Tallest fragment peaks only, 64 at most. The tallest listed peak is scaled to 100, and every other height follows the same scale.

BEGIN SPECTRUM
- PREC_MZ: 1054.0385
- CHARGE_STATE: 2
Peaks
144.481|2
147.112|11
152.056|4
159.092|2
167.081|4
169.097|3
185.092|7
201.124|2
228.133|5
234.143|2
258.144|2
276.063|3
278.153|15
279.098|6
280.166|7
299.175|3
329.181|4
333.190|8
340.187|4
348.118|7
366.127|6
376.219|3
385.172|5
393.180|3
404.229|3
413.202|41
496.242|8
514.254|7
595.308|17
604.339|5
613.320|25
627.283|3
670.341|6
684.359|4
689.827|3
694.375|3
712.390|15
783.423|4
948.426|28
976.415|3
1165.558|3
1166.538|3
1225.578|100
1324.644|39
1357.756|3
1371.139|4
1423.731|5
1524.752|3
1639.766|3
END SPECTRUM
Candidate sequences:
#1 AVPSLDTVVPLESTAAYN(+0.98)MK [probable]
Chemical formula: C93H151N21O32S
Error: +3.3 ppm
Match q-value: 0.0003
Residues whose order the peaks leave open: A1-L5, P10-A15, A16-Y17
Marked peaks: y11 at 1225.578, int. PSLD at 413.202, y12 at 1324.644, int. PSLDTV at 613.320, y2 at 278.153, y1 at 147.112, int. PS at 185.092, int. PSLDT at 514.254, int. YN(+0.98) at 279.098, y13 at 1423.731, int. PS-H2O at 167.081, int. PLE at 340.187, b7 at 684.359, b8 at 783.423, y14 at 1524.752, y15 at 1639.766, y3 at 393.180, y5 at 627.283, int. SL at 201.124

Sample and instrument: The sample comes from Caenorhabditis elegans. Conditions of this sample: material: whole worm lysate, RNA bait pulldown; time: gravid adult; medium: NGM plates with E. coli HB101. Cleavage enzyme: trypsin. The instrument used was Q Exactive. Multiply charged fragments may be listed at their singly charged m/z, since the data were charge-deconvoluted.